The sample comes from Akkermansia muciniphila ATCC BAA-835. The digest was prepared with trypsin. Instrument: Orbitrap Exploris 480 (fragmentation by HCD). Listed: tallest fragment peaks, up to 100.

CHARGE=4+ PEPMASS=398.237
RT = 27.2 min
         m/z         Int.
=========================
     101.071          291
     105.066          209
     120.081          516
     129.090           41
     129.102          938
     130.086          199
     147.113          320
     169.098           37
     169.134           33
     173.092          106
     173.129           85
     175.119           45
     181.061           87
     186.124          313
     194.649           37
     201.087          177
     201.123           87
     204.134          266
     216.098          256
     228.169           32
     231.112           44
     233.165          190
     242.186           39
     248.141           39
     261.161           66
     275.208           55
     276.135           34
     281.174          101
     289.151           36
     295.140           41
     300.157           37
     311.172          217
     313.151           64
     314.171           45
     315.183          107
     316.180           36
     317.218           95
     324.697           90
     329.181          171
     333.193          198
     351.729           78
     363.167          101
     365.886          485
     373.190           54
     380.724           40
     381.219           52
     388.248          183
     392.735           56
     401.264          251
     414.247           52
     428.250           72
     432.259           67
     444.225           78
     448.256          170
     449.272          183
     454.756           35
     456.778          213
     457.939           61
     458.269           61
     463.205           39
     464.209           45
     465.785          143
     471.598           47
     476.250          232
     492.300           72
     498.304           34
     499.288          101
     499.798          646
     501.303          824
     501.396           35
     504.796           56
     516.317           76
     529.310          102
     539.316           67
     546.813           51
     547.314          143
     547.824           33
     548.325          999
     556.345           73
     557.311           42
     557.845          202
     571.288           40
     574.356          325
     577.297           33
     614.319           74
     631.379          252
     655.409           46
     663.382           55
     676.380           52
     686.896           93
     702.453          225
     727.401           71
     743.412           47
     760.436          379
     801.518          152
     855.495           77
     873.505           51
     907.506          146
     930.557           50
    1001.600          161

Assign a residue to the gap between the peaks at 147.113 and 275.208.
Here the gap is 128.095, a match for lysine (K) with its residue mass of 128.095.

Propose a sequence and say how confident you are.
ISQFIAEVKGELKK
Match confidence: 99%
Alternative assignments: none in contention

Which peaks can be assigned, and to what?
Q immonium = 101.07, F immonium = 120.08, y1-H2O = 129.10, y1-NH3 = 130.09, y1 = 147.11, a2 = 173.13, y3 2+ = 194.65, b2 = 201.12, y2 = 275.21, int. AEV = 300.16, b3-H2O = 311.17, int. IAE = 314.17, b3 = 329.18, y6 2+ = 351.73, int. SQF = 363.17, y7 2+ = 401.26, int. AEVK = 428.25, a4 = 448.26, y8-H2O 2+ = 456.78, y8 2+ = 465.79, b4 = 476.25, y9-H2O 2+ = 492.30, y9 2+ = 501.30, y5-H2O = 556.35, y10 2+ = 557.85, y5 = 574.36, y11 2+ = 631.38, y12-NH3 2+ = 686.90, y6 = 702.45, y7 = 801.52, y8 = 930.56, y9 = 1001.60
Likely interfering peptide: VGKFPFQAIGK (3+), giving y2 = 204.13, y3 = 317.22, b4 = 432.26, y5 = 516.32, b5 = 529.31, y6 = 663.38, b6 = 676.38, y7 = 760.44, y8 = 907.51